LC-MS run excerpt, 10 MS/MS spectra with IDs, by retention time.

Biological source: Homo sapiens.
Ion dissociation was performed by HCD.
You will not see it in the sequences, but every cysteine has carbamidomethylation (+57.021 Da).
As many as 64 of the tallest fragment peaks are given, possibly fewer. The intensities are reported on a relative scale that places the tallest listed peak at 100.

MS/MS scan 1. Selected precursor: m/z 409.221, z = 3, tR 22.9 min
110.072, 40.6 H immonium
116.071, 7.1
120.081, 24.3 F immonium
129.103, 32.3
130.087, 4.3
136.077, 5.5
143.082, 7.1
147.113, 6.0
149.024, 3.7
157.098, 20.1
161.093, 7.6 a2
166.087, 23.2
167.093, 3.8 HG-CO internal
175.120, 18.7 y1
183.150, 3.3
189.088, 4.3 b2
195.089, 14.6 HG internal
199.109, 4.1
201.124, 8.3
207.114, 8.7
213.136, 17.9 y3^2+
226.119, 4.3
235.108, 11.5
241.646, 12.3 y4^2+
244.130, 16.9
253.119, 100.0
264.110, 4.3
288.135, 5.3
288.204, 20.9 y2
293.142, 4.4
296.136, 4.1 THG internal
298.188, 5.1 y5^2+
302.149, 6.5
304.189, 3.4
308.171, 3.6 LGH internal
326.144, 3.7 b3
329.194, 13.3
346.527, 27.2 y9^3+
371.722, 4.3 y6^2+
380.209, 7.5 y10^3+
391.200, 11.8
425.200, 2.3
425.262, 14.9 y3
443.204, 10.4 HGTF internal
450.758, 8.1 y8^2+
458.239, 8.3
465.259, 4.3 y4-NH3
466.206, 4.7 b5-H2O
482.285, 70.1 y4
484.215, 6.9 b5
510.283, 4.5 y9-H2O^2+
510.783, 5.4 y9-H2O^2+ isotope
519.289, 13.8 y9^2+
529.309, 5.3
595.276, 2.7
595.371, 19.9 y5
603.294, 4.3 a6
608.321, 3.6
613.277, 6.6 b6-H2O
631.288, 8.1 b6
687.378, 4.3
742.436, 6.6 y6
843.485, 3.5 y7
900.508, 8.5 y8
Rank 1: STHGTFLGHIR
Confidence: firm, 99%

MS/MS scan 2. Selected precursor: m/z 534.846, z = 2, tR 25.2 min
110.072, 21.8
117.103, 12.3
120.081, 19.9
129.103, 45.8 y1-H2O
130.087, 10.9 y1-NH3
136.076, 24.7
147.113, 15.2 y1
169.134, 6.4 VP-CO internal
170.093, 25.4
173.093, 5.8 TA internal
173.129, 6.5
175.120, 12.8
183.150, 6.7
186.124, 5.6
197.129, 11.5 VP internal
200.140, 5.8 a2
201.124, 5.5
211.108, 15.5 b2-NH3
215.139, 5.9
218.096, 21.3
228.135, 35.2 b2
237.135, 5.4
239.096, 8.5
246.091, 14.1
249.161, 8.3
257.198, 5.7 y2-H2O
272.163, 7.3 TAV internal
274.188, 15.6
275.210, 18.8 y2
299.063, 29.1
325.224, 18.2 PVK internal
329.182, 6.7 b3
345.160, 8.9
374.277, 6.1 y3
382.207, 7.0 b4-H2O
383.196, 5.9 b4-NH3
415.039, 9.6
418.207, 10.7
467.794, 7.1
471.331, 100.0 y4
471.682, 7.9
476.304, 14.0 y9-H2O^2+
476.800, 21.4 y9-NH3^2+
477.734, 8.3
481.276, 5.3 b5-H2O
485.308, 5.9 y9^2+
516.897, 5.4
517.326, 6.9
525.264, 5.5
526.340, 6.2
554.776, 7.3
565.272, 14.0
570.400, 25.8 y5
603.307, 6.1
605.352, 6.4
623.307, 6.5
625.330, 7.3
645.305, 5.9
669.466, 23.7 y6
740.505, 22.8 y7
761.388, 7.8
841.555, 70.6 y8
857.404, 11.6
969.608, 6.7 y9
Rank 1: VQTAVVPVKK
Confidence: firm, 99%

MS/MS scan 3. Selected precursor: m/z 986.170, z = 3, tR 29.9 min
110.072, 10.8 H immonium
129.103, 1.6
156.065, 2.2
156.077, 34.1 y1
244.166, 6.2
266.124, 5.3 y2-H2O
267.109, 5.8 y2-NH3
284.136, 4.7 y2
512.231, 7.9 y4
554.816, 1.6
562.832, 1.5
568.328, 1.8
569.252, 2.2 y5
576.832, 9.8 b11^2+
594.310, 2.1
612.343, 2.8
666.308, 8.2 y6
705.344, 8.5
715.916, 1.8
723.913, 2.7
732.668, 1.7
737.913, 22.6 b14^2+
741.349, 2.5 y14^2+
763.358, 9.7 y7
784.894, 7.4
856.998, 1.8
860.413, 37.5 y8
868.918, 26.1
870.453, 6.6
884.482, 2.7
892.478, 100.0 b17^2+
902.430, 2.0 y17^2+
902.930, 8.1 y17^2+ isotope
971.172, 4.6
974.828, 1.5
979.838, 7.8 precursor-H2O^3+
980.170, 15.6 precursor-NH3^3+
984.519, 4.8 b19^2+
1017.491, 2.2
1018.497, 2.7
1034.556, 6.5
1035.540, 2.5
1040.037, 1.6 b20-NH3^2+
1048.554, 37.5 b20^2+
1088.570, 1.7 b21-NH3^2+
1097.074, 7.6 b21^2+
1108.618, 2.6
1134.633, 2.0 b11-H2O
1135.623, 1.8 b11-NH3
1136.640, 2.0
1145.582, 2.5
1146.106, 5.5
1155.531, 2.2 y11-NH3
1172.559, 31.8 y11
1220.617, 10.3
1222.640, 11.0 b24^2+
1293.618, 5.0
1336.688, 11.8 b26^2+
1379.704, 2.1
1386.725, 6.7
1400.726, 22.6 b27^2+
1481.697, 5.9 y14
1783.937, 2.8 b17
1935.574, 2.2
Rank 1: RRATLGPTPTTPPQPPDPSQPPPGPMQH with an M+1 precursor
Confidence: good, 90%

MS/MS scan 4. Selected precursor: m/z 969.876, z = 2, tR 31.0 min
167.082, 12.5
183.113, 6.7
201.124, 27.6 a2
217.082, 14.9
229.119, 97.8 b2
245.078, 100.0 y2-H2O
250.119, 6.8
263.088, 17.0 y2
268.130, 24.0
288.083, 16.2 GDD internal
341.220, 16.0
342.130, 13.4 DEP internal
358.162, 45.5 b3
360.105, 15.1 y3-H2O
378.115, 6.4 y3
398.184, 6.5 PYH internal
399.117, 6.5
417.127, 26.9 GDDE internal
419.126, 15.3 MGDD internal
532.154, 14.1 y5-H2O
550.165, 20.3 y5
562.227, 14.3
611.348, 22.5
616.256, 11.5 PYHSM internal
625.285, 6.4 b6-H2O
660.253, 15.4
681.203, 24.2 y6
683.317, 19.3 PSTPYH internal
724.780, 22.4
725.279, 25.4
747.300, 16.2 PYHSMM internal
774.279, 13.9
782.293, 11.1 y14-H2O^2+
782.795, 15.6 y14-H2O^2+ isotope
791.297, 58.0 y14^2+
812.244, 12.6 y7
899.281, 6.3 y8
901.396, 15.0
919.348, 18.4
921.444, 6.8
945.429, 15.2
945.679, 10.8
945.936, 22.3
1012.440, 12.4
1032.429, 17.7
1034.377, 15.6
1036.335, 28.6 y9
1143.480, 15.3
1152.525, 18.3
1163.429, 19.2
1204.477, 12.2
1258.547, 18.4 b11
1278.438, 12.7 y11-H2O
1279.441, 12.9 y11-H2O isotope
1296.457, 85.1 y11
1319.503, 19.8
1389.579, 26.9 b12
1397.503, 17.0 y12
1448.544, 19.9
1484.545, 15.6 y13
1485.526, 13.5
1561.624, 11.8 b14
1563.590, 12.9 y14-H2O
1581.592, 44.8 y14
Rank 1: IDEPSTPYHSMMGDDED
Confidence: firm, 99%

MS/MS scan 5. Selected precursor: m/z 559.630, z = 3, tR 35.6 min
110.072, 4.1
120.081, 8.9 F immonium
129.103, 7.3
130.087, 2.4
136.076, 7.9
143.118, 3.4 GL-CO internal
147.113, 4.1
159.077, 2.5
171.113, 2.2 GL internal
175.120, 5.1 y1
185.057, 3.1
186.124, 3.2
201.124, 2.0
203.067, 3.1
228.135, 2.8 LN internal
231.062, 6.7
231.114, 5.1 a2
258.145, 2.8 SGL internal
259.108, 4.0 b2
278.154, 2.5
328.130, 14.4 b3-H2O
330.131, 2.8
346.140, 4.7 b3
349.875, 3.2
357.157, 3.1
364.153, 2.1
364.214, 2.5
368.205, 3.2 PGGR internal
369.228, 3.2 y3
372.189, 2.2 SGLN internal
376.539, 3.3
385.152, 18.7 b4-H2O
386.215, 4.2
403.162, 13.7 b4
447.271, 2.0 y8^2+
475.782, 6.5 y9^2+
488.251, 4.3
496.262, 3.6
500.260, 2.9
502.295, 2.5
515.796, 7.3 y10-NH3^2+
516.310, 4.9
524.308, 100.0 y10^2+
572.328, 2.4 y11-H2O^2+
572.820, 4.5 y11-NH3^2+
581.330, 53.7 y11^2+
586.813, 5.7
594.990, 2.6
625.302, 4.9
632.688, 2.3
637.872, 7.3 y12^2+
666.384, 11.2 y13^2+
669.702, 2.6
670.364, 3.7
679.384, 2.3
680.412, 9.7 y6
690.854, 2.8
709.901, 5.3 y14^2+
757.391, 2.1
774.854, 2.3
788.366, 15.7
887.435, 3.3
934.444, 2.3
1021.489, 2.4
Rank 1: [Gln->pyro-Glu]-QFSGLNPGGRPITPPR
Confidence: good, 90%

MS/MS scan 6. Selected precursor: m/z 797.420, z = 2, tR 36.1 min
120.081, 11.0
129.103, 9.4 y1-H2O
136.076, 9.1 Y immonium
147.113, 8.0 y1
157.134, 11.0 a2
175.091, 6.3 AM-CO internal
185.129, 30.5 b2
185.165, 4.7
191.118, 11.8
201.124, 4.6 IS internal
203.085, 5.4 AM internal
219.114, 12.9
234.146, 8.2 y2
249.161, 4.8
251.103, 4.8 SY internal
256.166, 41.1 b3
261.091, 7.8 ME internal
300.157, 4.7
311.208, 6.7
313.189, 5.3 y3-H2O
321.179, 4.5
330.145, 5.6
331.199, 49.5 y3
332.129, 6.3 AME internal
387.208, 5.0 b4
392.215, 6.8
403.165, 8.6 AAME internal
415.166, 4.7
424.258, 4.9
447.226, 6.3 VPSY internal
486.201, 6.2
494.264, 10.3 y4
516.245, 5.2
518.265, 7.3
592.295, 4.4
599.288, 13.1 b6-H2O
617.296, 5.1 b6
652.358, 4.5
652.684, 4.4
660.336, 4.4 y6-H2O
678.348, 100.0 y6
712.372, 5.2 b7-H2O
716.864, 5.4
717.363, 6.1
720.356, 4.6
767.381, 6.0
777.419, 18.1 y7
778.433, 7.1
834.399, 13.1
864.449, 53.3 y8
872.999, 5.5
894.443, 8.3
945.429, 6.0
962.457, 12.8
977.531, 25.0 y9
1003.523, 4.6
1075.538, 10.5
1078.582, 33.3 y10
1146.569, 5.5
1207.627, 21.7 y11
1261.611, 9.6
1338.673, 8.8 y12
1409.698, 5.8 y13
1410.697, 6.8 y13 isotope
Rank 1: IAAMETISVPSYPSK
Confidence: good, 90%

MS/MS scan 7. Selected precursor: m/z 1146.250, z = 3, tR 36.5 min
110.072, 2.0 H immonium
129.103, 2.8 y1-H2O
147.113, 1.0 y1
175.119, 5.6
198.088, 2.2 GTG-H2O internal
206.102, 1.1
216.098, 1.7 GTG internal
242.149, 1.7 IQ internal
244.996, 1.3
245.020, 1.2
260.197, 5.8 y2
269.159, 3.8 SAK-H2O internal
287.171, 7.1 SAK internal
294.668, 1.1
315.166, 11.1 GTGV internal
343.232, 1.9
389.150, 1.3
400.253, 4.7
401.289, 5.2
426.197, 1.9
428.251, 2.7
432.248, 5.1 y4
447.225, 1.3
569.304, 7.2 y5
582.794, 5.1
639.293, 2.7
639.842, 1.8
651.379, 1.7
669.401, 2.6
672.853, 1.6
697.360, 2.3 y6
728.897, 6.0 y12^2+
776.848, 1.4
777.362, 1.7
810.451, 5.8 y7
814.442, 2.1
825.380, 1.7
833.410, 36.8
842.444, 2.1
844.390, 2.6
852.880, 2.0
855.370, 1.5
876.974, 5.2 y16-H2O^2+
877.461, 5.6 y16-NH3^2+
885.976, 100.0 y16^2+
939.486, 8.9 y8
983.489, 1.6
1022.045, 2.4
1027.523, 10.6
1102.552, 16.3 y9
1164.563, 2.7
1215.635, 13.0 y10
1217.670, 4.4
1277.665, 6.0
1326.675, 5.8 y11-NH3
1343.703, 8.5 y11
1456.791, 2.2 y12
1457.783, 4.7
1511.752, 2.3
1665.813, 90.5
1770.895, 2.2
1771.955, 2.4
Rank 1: VPCSAKFVTMGNFARGTGVIQLYEIQHGDLK
Confidence: good, 90%

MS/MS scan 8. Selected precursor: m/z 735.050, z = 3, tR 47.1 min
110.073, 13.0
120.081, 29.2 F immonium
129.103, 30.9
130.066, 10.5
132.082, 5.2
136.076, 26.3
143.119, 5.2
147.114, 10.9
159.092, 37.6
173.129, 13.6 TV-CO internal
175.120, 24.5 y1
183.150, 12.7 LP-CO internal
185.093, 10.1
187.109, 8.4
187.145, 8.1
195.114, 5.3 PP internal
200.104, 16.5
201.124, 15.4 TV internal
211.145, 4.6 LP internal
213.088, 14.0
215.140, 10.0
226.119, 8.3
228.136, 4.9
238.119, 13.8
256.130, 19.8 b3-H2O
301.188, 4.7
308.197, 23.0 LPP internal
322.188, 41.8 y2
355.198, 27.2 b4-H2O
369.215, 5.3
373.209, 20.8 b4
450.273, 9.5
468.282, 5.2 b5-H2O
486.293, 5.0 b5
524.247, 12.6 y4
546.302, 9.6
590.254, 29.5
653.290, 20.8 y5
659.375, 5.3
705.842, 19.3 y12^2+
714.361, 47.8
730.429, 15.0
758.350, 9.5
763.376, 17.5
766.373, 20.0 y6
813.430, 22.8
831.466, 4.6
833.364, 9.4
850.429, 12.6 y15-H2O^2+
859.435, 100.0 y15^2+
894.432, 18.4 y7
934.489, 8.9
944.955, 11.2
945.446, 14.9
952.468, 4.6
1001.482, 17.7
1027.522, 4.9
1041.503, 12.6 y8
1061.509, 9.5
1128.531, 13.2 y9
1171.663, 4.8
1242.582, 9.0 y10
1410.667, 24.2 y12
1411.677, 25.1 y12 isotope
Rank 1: ATTVLPPIPANSFQLESDFR
Confidence: firm, 99%

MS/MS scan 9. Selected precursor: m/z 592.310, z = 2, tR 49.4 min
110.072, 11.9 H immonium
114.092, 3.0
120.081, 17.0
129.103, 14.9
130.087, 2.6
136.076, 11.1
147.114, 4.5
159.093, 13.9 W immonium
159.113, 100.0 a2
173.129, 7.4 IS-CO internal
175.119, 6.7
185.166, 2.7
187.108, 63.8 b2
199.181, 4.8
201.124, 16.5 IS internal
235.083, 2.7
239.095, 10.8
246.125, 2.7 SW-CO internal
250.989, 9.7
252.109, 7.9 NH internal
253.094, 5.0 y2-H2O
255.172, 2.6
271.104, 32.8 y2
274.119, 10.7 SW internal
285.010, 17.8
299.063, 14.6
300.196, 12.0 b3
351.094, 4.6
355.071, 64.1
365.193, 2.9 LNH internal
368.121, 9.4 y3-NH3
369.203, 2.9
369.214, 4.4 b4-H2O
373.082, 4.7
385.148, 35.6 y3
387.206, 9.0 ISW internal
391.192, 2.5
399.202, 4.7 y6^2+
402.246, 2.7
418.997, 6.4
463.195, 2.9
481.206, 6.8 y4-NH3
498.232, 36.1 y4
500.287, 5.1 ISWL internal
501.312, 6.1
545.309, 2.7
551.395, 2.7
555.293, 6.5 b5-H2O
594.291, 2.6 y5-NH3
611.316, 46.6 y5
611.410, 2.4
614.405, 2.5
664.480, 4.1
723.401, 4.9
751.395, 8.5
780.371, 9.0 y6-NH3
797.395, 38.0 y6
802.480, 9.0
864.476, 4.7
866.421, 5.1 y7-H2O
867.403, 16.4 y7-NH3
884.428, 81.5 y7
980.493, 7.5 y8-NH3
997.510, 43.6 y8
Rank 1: SVISWLLNHD
Confidence: firm, 99%

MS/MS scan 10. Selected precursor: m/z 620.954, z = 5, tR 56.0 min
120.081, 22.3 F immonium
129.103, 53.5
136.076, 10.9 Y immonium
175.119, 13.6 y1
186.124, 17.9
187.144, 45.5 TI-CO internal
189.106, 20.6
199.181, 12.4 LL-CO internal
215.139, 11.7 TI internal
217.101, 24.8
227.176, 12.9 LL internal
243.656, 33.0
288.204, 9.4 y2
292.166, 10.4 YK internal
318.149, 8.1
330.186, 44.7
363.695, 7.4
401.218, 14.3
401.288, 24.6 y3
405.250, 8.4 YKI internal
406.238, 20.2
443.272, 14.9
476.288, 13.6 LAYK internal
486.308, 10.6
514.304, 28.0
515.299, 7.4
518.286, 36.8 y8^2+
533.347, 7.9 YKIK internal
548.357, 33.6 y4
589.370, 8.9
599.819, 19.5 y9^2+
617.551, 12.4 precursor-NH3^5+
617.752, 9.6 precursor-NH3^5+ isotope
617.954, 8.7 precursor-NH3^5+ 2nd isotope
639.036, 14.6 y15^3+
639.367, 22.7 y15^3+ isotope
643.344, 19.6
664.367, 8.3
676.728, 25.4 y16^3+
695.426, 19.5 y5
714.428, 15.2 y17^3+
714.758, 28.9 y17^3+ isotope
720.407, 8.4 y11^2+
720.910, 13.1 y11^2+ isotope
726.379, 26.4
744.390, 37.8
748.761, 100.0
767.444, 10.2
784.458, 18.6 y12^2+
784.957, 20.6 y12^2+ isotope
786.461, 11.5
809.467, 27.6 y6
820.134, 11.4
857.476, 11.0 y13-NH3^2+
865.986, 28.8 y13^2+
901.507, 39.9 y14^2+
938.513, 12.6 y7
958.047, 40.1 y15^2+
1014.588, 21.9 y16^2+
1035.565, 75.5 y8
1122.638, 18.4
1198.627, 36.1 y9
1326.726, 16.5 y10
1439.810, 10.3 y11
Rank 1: KQSLETICLLLAYKIKYPENFFLLR
Confidence: firm, 99%